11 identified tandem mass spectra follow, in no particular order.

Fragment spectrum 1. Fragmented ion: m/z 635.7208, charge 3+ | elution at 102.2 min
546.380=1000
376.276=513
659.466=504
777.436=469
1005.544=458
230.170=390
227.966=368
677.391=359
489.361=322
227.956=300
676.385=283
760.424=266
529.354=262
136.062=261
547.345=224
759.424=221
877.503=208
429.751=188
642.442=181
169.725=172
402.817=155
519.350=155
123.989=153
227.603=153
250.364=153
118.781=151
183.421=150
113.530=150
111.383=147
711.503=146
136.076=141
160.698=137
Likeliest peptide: (+229.16)-GFLETVELQIGLK(+229.16)
Estimated confidence: 99%
Peak identities:
- y3, 546.380
- y1, 376.276
- y4, 659.466
- b5, 777.436
- b7, 1005.544
- whole tag, 230.170
- y2, 489.361
- b4, 676.385
- y3-17, 529.354
- b3, 547.345
- b5-18, 759.424
- y4-17, 642.442
- a3, 519.350

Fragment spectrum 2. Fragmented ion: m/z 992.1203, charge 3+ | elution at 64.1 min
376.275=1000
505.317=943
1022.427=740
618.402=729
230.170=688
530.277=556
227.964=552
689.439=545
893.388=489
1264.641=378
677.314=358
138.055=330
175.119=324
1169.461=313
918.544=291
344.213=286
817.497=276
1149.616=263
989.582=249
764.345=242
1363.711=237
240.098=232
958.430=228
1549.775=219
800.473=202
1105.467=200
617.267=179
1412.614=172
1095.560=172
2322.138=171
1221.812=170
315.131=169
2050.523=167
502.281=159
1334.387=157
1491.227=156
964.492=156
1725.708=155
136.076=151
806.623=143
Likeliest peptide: (+229.16)-NADM(+15.99)SEEM(+15.99)QQDAVDC(+57.02)ATQALEK(+229.16)
Estimated confidence: 99%
Peak identities:
- y1, 376.275
- y2, 505.317
- b7, 1022.427
- y3, 618.402
- whole tag, 230.170
- b3, 530.277
- y4, 689.439
- b6, 893.388
- y9, 1264.641
- b4, 677.314
- b8, 1169.461
- y6, 918.544
- b1, 344.213
- y5, 817.497
- y8, 1149.616
- y7, 989.582
- b5, 764.345
- y10, 1363.711
- b7-64, 958.430
- y12, 1549.775
- y5-17, 800.473
- b8-64, 1105.467
- int(QDA), 315.131
- a3, 502.281

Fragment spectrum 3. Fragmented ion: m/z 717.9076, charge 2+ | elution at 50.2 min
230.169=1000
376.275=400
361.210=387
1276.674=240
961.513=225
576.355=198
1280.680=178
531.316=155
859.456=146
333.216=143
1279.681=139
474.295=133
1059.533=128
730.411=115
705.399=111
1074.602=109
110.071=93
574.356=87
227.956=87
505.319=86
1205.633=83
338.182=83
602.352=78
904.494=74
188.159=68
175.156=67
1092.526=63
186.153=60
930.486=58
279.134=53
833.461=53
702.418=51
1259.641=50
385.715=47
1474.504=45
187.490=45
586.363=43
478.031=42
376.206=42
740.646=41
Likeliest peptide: (+229.16)-MLEMVPEK(+229.16)
Estimated confidence: 98%
Peak identities:
- whole tag, 230.169
- y1, 376.275
- b1, 361.210
- y6, 961.513
- a1, 333.216
- b2, 474.295
- b7, 1059.533
- y7, 1074.602
- y2, 505.319
- b6, 930.486
- b5, 833.461

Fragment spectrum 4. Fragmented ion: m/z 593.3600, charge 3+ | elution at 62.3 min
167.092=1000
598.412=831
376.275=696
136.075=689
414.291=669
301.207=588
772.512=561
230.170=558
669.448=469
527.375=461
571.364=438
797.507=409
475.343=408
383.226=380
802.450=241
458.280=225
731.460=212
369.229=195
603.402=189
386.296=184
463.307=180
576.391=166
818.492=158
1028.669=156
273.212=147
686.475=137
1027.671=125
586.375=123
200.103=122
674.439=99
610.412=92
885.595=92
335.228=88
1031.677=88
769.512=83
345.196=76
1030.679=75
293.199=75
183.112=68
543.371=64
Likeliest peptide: (+229.16)-ALIAAQYSGAQVK(+229.16)
Estimated confidence: 99%
Peak identities:
- b4, 598.412
- y1, 376.275
- Imm-Y, 136.075
- b2, 414.291
- b1, 301.207
- whole tag, 230.170
- b5, 669.448
- b3, 527.375
- b6, 797.507
- y2, 475.343
- y5, 731.460
- y3, 603.402
- a2, 386.296
- y6, 818.492
- a1, 273.212
- y3-17, 586.375
- int(AQ), 200.103
- y4, 674.439
- a6, 769.512

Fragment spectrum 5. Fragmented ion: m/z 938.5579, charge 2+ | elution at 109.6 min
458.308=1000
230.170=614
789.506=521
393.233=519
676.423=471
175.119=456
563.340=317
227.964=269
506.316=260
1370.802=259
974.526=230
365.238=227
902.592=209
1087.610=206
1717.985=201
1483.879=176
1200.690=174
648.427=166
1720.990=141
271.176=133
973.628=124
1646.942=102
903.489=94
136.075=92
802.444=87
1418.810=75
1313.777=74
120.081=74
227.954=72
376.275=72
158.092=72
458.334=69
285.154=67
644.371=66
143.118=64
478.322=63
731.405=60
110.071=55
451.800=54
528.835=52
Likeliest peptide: (+229.16)-YLGLLLATASADGIIR
Estimated confidence: 99%
Peak identities:
- y4, 458.308
- whole tag, 230.170
- b5, 789.506
- b1, 393.233
- b4, 676.423
- y1, 175.119
- b3, 563.340
- b2, 506.316
- y14, 1370.802
- y10, 974.526
- a1, 365.238
- b6, 902.592
- y11, 1087.610
- y15, 1483.879
- y12, 1200.690
- a4, 648.427
- y2-17, 271.176
- b7, 973.628
- y9, 903.489
- Imm-Y, 136.075
- y8, 802.444
- b12, 1418.810
- y13, 1313.777
- y1-17, 158.092
- y6, 644.371
- a2, 478.322
- y7, 731.405

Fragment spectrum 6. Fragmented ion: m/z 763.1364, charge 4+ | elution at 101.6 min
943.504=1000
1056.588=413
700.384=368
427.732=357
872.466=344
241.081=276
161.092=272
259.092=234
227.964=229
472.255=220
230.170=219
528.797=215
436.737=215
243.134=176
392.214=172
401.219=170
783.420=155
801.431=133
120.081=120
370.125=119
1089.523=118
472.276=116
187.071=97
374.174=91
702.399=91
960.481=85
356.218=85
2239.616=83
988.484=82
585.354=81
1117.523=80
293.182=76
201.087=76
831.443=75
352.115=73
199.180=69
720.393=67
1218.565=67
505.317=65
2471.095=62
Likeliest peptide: (+229.16)-NQIDTAALIEMLTGK(+229.16)GEEEEEEAA
Estimated confidence: 90%
Peak identities:
- b7, 943.504
- b8, 1056.588
- b4, 700.384
- b6, 872.466
- int(EE-18), 241.081
- y2, 161.092
- int(EE), 259.092
- whole tag, 230.170
- int(IE), 243.134
- b5-18, 783.420
- b5, 801.431
- b2, 472.276
- int(GE), 187.071
- int(IEM), 374.174
- int(LIE), 356.218
- b3, 585.354
- int(EA), 201.087

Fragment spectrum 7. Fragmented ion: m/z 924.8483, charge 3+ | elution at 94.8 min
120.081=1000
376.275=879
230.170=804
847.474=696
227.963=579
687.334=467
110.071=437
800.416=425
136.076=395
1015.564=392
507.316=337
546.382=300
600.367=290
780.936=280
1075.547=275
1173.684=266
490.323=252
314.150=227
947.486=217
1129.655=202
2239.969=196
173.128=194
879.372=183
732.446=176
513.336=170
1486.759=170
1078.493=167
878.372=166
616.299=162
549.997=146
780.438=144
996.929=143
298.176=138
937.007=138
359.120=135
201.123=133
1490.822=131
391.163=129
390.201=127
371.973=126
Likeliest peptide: (+229.16)-LFLEDPALQDDLPISYLSHK(+229.16)
Estimated confidence: 90%
Peak identities:
- Imm-F, 120.081
- y1, 376.275
- whole tag, 230.170
- b5, 847.474
- Imm-H, 110.071
- Imm-Y, 136.076
- b7, 1015.564
- y3, 600.367
- y8, 1173.684
- b2, 490.323
- int(IS-28), 173.128
- b4, 732.446
- y2, 513.336
- b11, 1486.759
- int(PIS), 298.176
- int(QDD), 359.120
- int(IS), 201.123
- int(FLE), 390.201

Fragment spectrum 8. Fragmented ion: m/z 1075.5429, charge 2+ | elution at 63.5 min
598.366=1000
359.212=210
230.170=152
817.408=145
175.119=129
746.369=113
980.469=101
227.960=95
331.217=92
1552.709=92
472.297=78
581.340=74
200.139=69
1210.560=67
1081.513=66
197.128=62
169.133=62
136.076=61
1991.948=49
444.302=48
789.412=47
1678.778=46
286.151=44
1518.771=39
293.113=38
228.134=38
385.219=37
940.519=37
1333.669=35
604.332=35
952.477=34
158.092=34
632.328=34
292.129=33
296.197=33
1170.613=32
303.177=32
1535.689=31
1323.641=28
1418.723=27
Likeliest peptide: (+229.16)-EIC(+57.02)NAYTELNDPVVQR
Estimated confidence: 99%
Peak identities:
- y5, 598.366
- b1, 359.212
- whole tag, 230.170
- b5, 817.408
- y1, 175.119
- b4, 746.369
- b6, 980.469
- a1, 331.217
- b11, 1552.709
- b2, 472.297
- y5-17, 581.340
- int(LN-28), 200.139
- b8, 1210.560
- b7, 1081.513
- int(PV), 197.128
- int(PV-28), 169.133
- Imm-Y, 136.076
- a2, 444.302
- a5, 789.412
- y14, 1678.778
- y2-17, 286.151
- int(LN), 228.134
- y3-17, 385.219
- y8, 940.519
- y11, 1333.669
- a3, 604.332
- a6, 952.477
- y1-17, 158.092
- b3, 632.328
- int(PVV), 296.197
- y10, 1170.613
- y2, 303.177
- b11-17, 1535.689
- b9, 1323.641

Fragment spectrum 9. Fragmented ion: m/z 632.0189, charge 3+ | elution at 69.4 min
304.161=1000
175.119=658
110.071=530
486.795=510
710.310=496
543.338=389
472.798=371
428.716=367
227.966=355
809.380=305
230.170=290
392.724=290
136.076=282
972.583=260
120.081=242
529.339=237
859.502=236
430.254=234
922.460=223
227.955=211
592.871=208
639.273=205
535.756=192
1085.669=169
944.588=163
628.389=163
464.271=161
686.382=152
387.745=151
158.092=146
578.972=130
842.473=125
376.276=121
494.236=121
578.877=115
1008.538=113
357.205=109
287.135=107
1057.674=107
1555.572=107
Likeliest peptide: (+229.16)-RPYGVGLLVAGYDER
Estimated confidence: 99%
Peak identities:
- y2, 304.161
- y1, 175.119
- b7(2+), 486.795
- y6, 710.310
- b8(2+), 543.338
- y7, 809.380
- whole tag, 230.170
- Imm-Y, 136.076
- b7, 972.583
- b6, 859.502
- b6(2+), 430.254
- y8, 922.460
- b9(2+), 592.871
- y5, 639.273
- b8, 1085.669
- a7, 944.588
- b10(2+), 628.389
- b4-17, 686.382
- y1-17, 158.092
- b6-17, 842.473
- y2-17, 287.135
- a8, 1057.674

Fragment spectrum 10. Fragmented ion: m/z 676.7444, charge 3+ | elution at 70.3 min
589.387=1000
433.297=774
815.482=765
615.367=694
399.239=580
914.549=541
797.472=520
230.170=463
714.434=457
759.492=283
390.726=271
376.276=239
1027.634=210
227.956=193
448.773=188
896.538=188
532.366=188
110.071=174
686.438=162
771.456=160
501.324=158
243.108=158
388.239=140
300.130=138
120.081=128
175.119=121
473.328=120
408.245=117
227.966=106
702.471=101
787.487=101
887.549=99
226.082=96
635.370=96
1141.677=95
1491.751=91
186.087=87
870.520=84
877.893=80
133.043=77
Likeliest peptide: (+229.16)-GTLNVTVINQGIGVGK(+229.16)
Estimated confidence: 99%
Peak identities:
- y4, 589.387
- y2, 433.297
- b6, 815.482
- b4, 615.367
- b7, 914.549
- b6-18, 797.472
- whole tag, 230.170
- b5, 714.434
- y6, 759.492
- y1, 376.276
- b8, 1027.634
- b7-18, 896.538
- y3, 532.366
- a5, 686.438
- b3, 501.324
- int(NQ), 243.108
- b2, 388.239
- int(NQG), 300.130
- a3, 473.328
- y5, 702.471
- a6, 787.487
- y7, 887.549
- b9, 1141.677
- int(QG), 186.087
- y7-17, 870.520

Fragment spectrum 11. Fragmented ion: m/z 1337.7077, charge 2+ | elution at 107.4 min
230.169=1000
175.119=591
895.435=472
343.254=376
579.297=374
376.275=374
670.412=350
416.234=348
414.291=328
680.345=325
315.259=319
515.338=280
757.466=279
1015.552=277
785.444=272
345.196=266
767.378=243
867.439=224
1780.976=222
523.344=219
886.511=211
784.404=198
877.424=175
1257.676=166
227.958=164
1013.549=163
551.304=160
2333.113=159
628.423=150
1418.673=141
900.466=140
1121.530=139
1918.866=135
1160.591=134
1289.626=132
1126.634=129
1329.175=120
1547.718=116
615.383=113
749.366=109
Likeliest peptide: (+229.16)-DAYTSQPELSNLLLDDFFK(+229.16)
Estimated confidence: 99%
Peak identities:
- whole tag, 230.169
- b6, 895.435
- b3, 579.297
- y1, 376.275
- y3, 670.412
- b2, 416.234
- b4, 680.345
- y4, 785.444
- b1, 345.196
- b5, 767.378
- a6, 867.439
- y2, 523.344
- b6-18, 877.424
- y6, 1013.549
- a3, 551.304
- b11-17, 1418.673
- y5, 900.466
- b8, 1121.530
- y7, 1126.634
- b5-18, 749.366

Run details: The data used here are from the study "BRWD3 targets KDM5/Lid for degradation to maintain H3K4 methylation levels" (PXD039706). Origin (species): Drosophila melanogaster. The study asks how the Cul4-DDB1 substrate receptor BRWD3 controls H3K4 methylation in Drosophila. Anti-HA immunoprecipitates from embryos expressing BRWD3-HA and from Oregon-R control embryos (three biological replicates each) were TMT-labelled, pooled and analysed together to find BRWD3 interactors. 18-24 h embryos lysed in NP40 buffer; anti-HA magnetic bead IP; methanol/chloroform precipitation, trypsin digestion, TMT10plex labelling, pooled; MudPIT (C18/SCX) nanoLC-MS/MS with data-dependent HCD on Orbitrap. The sample: material: embryos; time: 18-24 h after egg laying; extract: anti-HA immunoprecipitation; mixed conditions: BRWD3-HA IP and Oregon-R control IP, 3 replicates each. Proteolysis: trypsin. Fragment spectra were generated by HCD and measured on Orbitrap Fusion.